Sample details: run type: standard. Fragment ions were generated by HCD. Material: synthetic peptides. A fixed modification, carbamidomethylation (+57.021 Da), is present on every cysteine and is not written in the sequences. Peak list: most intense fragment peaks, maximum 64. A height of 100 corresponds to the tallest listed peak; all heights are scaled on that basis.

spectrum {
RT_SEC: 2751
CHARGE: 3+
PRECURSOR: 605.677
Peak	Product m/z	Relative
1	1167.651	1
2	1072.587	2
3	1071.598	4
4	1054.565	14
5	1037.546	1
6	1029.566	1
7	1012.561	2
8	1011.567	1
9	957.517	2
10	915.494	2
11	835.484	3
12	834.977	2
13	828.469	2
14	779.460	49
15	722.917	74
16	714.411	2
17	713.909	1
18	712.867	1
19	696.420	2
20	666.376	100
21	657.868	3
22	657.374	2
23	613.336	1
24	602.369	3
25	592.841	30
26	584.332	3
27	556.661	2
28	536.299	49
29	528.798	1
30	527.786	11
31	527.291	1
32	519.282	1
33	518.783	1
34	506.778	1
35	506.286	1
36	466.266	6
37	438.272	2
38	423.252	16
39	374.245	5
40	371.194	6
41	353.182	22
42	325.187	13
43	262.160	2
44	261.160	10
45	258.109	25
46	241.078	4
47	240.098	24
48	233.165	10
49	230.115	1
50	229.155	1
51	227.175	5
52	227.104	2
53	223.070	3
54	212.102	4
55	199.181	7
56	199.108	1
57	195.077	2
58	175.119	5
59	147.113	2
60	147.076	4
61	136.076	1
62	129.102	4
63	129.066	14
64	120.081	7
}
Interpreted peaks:
175.119  y1+
423.252  y7++
1071.598  y9+
536.299  y9++
592.841  y10++
666.376  y11++
722.917  y12++
779.460  y13++
258.109  b2+
371.194  b3+
828.469  y7-NH3+
957.517  y8-NH3+
1054.565  y9-NH3+
527.291  y9-H2O++
527.786  y9-NH3++
1167.651  y10-NH3+
584.332  y10-NH3++
657.374  y11-H2O++
657.868  y11-NH3++
713.909  y12-H2O++
714.411  y12-NH3++
834.977  y14-NH3++
240.098  b2-H2O+
353.182  b3-H2O+
466.266  b4-H2O+
613.336  b5-H2O+
230.115  a2+
199.108  internal PE-CO
199.181  internal II-CO
227.104  internal PE
227.175  internal II
233.165  internal IF-CO
261.160  internal IF
374.245  internal IIF
120.081  F immonium
835.484  y14-NH3++ M+1
Candidate: EQIIFIPESRLLNSR
Confidence: near certain, 99%
Modifications: none; Elemental formula: C81H135N23O24; Backbone bonds with an ion: 7 of 14; Precursor neutral mass: 1814.009 Da; Order taken from the database: E1-Q2, P7-E8, S9-S14